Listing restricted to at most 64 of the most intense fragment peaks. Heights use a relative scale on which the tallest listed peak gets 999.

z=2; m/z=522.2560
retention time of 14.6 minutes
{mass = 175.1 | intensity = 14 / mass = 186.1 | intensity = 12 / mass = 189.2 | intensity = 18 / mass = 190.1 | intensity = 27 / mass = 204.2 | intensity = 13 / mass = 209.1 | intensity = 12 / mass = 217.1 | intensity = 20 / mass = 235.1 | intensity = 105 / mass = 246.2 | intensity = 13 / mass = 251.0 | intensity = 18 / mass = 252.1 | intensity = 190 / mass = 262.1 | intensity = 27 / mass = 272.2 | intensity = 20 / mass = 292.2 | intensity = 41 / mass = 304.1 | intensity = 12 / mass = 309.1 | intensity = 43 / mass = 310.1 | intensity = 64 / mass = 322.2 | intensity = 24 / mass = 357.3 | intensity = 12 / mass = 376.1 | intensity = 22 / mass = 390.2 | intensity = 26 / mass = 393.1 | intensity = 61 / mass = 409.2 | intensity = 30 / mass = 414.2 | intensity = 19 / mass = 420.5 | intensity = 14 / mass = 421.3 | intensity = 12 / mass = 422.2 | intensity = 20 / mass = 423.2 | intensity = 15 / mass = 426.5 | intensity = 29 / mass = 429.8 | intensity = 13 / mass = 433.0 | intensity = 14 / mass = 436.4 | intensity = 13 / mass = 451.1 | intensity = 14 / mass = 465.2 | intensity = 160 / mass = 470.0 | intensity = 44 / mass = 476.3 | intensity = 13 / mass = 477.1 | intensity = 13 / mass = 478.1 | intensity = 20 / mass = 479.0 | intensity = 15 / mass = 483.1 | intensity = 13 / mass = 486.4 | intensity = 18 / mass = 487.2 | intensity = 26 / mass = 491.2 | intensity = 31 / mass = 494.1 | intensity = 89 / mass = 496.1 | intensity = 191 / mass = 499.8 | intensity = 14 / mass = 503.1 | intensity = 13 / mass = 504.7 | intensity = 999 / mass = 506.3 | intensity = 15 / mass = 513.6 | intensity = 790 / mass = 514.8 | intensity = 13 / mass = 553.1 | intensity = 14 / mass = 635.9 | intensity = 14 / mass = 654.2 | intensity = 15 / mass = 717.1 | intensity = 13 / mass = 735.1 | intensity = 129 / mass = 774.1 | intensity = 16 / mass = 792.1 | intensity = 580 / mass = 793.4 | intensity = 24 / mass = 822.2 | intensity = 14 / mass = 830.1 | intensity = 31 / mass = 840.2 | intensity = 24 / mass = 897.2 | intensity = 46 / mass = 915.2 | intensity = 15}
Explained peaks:
235.1  b2-NH3
252.1  b2
292.2  b3-NH3
309.1  b3
390.2  y3
465.2  y8²⁺
491.2  y4
513.6  precursor-H2O²⁺
735.1  y6
792.1  y7
840.2  b7
897.2  b8
Best match: NHGPFTWGK (confidence 0.99)
Mods: none
Chemical formula: C49H66N14O12
Calculated monoisotopic mass: 1042.4985 Da
Mass error: -1.0 ppm
Explained intensity: 49%
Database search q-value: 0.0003
Residues whose order the peaks leave open: P4-F5

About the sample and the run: Digestion: trypsin. Instrument: Orbitrap Fusion Lumos; fragmentation: CID. MS2 resolution: low (0.5 m/z tolerance).